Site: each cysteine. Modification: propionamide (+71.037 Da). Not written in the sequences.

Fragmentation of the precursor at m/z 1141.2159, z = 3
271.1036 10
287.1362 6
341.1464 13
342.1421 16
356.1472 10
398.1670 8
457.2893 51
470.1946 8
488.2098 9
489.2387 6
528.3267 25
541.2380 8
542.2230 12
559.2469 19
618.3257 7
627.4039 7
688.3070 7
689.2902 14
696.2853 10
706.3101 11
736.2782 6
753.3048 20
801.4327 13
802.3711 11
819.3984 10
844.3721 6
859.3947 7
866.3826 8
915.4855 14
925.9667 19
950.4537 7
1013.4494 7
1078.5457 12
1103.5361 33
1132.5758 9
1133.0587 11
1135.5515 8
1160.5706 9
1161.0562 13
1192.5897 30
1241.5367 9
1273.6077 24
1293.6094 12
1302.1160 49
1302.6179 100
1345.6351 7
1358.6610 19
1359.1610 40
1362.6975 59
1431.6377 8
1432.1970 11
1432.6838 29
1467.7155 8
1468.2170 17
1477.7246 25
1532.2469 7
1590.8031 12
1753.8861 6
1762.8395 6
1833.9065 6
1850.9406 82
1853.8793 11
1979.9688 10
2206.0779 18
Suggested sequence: NSSAQAFLGPENPEEPYLDGINYNCVAPGKR
Certainty: almost certain, 99%
Modified residues: only the fixed ones
Calculated monoisotopic mass: 3420.6045 Da
Share of listed intensity explained: 84%
Cleavages seen: 20 of 30
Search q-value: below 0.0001
Taxon: Homo sapiens
Stretches of unproven order: N1-Q5, P10-E11, P13-E14, G20-I21, P28-R31
Fragment assignments: 271.1036 (b3-H2O), 287.1362 (SAQ internal), 341.1464 (PEN internal), 342.1421 (b4-H2O), 356.1472 (PEE internal), 398.1670 (GPEN internal), 457.2893 (y4), 470.1946 (b5-H2O), 488.2098 (b5), 489.2387 (PYLD internal), 528.3267 (y5), 541.2380 (b6-H2O), 542.2230 (b6-NH3), 559.2469 (b6), 627.4039 (y6), 688.3070 (b7-H2O), 689.2902 (b7-NH3), 696.2853 (PENPEE internal), 706.3101 (b7), 801.4327 (y7), 802.3711 (b8-NH3), 819.3984 (b8), 859.3947 (b9-NH3), 915.4855 (y8), 925.9667 (y16 2+), 1078.5457 (y9), 1103.5361 (y19 2+), 1135.5515 (precursor-NH3 3+), 1160.5706 (y20 2+), 1192.5897 (y10), 1273.6077 (y22 2+), 1293.6094 (y23-NH3 2+), 1302.1160 (y23 2+), 1302.6179 (y23 2+ M+1), 1358.6610 (y24 2+), 1359.1610 (y24 2+ M+1), 1362.6975 (y12), 1432.1970 (y25 2+), 1467.7155 (y26 2+), 1468.2170 (y26 2+ M+1), 1477.7246 (y13), 1590.8031 (y14), 1753.8861 (y15), 1833.9065 (y16-NH3), 1850.9406 (y16), 1979.9688 (y17), 2206.0779 (y19)

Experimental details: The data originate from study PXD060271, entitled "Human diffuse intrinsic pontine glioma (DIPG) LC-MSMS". The sample was sourced from Homo sapiens. The proteins had been digested by trypsin. Run on Q Exactive HF, fragmented with HCD.